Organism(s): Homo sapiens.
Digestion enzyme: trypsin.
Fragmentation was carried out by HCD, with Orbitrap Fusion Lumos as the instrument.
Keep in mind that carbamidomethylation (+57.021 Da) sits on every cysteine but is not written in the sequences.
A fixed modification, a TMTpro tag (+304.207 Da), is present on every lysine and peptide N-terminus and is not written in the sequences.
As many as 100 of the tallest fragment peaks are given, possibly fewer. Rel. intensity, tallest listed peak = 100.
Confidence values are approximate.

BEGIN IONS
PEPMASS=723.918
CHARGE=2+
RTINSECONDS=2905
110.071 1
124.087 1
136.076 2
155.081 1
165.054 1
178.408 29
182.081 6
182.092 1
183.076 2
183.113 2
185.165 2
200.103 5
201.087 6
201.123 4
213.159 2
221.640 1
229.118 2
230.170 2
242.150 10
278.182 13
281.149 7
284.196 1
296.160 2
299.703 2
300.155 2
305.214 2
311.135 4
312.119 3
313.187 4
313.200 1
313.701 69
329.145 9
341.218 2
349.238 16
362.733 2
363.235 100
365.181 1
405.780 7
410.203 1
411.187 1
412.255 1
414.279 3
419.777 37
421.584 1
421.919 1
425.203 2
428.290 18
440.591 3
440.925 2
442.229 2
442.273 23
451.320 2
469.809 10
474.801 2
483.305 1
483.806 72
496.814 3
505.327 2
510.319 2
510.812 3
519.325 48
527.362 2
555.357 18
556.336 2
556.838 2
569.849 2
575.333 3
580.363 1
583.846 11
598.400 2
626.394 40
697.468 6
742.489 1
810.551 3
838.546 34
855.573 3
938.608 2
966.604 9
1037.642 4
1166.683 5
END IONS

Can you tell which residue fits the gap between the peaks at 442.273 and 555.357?
The separation is 113.084, consistent with leucine or isoleucine (L/I) at residue mass 113.084.

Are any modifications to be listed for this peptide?
No modification to report.

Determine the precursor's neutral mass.
With 1.00728 as the proton mass, (m/z − 1.00728) × 2 = 1445.821 Da.

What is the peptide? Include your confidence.
HIAVLQAEVY [secure]

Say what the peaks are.
| m/z | ion |
|---|---|
| 110.07 | immonium H |
| 136.08 | immonium Y |
| 182.08 | y1 |
| 183.08 | AE-18 internal |
| 185.17 | VL-28 internal |
| 200.10 | QA internal |
| 201.09 | AE internal |
| 201.12 | EV-28 internal |
| 213.16 | VL internal |
| 229.12 | EV internal |
| 242.15 | LQ internal |
| 281.15 | y2 |
| 284.20 | IAV internal |
| 300.16 | AEV internal |
| 305.21 | tag ion |
| 311.14 | QAE-18 internal |
| 313.19 | LQA internal |
| 329.15 | QAE internal |
| 341.22 | VLQ internal |
| 412.26 | AVLQ internal |
| 414.28 | a1 |
| 419.78 | b5^2+ |
| 442.23 | LQAE internal |
| 442.27 | b1 |
| 474.80 | b6-18^2+ |
| 483.81 | b6^2+ |
| 510.32 | b7-18^2+ |
| 510.81 | b7-17^2+ |
| 519.33 | b7^2+ |
| 527.36 | a2 |
| 555.36 | b2 |
| 575.33 | b8-17^2+ |
| 583.85 | b8^2+ |
| 598.40 | a3 |
| 626.39 | b3 |
| 810.55 | a5 |
| 838.55 | b5 |
| 938.61 | a6 |
| 966.60 | b6 |
| 1037.64 | b7 |
| 1166.68 | b8 |

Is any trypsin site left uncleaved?
Zero.

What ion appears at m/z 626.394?
That peak, m/z 626.394, is b3: the first 3 residues (HIA), charge 1+.